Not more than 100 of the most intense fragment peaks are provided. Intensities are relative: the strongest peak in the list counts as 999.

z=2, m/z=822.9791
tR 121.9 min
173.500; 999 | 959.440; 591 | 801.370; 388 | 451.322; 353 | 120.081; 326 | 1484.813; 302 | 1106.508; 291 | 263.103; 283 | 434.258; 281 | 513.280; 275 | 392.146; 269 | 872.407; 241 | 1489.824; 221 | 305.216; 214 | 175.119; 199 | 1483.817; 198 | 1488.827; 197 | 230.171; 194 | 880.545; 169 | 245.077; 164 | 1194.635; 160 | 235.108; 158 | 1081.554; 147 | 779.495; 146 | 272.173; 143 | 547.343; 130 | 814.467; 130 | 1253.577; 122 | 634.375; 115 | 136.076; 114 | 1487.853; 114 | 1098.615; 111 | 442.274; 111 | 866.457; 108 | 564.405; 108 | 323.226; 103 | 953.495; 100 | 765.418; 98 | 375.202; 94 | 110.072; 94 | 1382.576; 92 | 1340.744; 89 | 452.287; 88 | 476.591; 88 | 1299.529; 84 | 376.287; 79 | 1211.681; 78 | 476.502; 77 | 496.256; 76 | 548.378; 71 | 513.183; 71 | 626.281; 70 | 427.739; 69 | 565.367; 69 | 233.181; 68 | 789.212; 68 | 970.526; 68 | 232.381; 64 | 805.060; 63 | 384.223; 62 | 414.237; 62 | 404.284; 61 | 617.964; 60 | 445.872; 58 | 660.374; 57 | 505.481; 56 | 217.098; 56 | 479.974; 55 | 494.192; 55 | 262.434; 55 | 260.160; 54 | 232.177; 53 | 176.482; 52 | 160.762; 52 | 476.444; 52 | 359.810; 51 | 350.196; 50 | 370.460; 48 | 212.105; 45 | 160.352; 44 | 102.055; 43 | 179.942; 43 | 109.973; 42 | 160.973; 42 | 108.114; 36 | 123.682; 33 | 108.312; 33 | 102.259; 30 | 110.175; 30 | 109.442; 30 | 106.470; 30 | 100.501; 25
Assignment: (tmtpro)-ELSMTSQLK(tmtpro)
Confidence: firm, 99%
Alternatives: nothing close
PTMs: a TMTpro tag on the N-terminus and a TMTpro tag on K9 | Molecular formula: C59[13C]14H127N13[15N]4O22S | Error: +1.4 ppm | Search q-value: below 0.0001 | Organism: Mus musculus | Observed mass: 1643.944 Da
Fragment assignments:
451.322,y1+ +K(tmtpro)
564.405,y2+ +L
779.495,y4+ +SQ
880.545,y5+ +T
1098.615,y7+ +SM
434.258,b1+ +(tmtpro)-E
547.343,b2+ +L
634.375,b3+ +S
765.418,b4+ +M
866.457,b5+ +T
953.495,b6+ +S
1081.554,b7+ +Q
1194.635,b8+ +L
814.467,p-NH3++
102.055,imm(E)
305.216,whole tag

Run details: The sample was prepared from Mus musculus. Proteolytic enzyme: trypsin. Run on Orbitrap Fusion, fragmented with HCD.